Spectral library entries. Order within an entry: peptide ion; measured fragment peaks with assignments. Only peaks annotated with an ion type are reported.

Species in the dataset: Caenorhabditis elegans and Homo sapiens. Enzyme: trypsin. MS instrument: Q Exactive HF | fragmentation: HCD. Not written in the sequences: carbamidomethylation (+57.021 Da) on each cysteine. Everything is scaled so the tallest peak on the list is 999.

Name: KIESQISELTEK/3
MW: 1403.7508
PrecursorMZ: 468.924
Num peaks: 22
101.071 267 immonium Q
101.108 86 a1
102.055 317 immonium E
129.102 999 y1-H2O
130.087 465 y1-NH3
147.113 799 y1
258.145 232 y2-H2O
276.156 221 y2
330.168 118 int IES
345.141 107 int ESQ
353.220 77 b3-H2O
371.231 132 b3
377.204 405 y3
458.266 87 b4
490.287 282 y4
568.307 107 b5-H2O
569.297 177 b5-NH3
586.320 306 b5
619.334 177 y5
688.353 78 y6-H2O
706.362 632 y6
819.447 80 y7
Chance of being right: 99%